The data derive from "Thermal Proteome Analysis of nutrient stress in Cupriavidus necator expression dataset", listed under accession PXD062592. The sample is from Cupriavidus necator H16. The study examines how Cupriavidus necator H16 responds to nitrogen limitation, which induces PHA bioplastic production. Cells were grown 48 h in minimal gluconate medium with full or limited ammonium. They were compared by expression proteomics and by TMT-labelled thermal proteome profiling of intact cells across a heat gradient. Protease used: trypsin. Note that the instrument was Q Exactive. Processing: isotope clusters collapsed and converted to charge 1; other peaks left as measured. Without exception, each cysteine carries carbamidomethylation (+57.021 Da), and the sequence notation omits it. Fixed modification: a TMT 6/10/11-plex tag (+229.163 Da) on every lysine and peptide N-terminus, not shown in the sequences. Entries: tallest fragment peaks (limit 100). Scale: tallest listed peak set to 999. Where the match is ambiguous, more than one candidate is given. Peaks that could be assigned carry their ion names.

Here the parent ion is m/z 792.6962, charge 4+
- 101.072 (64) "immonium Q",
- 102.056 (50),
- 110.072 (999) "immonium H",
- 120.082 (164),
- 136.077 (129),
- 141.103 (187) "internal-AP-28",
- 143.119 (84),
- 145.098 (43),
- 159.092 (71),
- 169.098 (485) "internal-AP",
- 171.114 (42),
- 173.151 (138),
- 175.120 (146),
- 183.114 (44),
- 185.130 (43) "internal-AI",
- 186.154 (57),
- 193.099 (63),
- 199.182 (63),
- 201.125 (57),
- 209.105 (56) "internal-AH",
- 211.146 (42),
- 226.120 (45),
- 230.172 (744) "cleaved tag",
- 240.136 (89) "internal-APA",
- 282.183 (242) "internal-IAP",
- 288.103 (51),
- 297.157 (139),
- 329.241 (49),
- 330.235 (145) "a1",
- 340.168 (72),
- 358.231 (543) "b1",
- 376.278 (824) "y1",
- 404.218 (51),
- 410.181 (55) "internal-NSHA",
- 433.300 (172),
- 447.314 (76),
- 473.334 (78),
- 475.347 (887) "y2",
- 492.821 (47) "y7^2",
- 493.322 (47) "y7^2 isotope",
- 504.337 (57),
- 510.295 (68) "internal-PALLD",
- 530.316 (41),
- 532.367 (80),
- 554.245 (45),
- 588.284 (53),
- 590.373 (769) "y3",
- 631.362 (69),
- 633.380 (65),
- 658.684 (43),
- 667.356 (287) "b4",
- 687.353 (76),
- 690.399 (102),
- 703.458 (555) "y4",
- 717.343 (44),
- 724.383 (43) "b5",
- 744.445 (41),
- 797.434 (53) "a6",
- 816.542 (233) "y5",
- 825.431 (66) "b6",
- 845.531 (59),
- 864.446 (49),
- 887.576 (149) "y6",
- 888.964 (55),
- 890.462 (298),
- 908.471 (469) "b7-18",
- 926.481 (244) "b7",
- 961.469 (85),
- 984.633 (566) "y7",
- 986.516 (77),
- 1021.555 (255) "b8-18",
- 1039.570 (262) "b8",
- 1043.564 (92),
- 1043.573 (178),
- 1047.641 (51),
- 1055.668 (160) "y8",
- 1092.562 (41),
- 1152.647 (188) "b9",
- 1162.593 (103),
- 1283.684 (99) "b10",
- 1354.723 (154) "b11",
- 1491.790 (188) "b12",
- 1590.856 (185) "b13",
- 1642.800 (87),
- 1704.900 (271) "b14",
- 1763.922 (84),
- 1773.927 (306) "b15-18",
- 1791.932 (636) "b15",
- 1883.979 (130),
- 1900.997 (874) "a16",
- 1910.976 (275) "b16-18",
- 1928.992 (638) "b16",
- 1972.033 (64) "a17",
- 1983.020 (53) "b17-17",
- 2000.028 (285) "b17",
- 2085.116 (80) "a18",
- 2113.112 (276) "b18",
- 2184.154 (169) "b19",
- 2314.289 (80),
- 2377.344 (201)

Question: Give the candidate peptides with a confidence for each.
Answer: QPPDGTTLLMAHVNSHAIAPALLDVK, secure, 99%

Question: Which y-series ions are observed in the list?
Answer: y1, y2, y3, y4, y5, y6, y7 and y8.

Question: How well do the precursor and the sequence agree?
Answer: theoretical_mz=792.6967; error=-0.7 ppm.